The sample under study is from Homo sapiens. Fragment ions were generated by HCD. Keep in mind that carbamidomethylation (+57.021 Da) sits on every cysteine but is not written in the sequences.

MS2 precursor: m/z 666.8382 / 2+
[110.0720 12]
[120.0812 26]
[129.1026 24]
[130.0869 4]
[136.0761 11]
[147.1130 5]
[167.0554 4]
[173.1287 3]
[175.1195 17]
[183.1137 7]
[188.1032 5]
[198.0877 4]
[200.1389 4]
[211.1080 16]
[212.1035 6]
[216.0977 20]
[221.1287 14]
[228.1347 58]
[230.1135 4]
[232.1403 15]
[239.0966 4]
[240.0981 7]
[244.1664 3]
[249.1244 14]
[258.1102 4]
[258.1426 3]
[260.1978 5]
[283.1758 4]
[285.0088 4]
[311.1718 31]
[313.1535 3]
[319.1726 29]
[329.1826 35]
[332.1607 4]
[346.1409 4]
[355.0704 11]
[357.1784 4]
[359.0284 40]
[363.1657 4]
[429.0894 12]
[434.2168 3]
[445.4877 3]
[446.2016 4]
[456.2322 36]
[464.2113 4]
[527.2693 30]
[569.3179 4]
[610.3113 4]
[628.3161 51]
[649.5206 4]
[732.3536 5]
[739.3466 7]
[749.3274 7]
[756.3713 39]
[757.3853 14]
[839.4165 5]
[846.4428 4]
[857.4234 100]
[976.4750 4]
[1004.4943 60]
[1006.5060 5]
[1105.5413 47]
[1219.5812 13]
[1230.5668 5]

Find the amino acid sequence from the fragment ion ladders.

The 2+ precursor at m/z 666.8382 corresponds to a neutral mass of 1331.662 Da.

y series (read from the C-terminus; start 19.018, water plus a proton):
y1 175.1195: +156.1017 = R
y2 232.1403: +57.0208 = G
y3 319.1726: +87.0323 = S
y4 456.2322: +137.0596 = H
y5 527.2693: +71.0371 = A
y6 628.3161: +101.0468 = T
y7 756.3713: +128.0552 = Q
y8 857.4234: +101.0521 = T
y9 1004.4943: +147.0709 = F
y10 1105.5413: +101.0470 = T
y11 1219.5812: +114.0399 = N
From the final y ion to the full peptide (MH+): 113.09 = L/I

Stepping through the b ions from the N-terminus, beginning from a proton (1.007):
b2 228.1347: +227.1274 = a gap consistent with A + R, or L/I + N, or Q + V
b3 329.1826: +101.0479 = T

The peptide in the match is INTFTQTAHSGR, at 1331.658 Da by calculation. The steps do not tell L from I, so the letters chosen there are not shown by the ladders.

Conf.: almost certain, 99%
Peak labels: 175.1195 -> y1, 232.1403 -> y2, 319.1726 -> y3, 456.2322 -> y4, 527.2693 -> y5, 628.3161 -> y6, 756.3713 -> y7, 857.4234 -> y8, 1004.4943 -> y9, 1105.5413 -> y10, 1219.5812 -> y11, 228.1347 -> b2, 329.1826 -> b3, 610.3113 -> y6-H2O, 739.3466 -> y7-NH3, 839.4165 -> y8-H2O, 211.1080 -> b2-NH3, 311.1718 -> b3-H2O, 200.1389 -> a2, 188.1032 -> int(NT-CO), 198.0877 -> int(NT-H2O), 212.1035 -> int(TQ-H2O), 216.0977 -> int(NT), 221.1287 -> int(TF-CO), 230.1135 -> int(TQ), 249.1244 -> int(TF), 363.1657 -> int(NTF), 464.2113 -> int(NTFT), 110.0720 -> imm H, 120.0812 -> imm F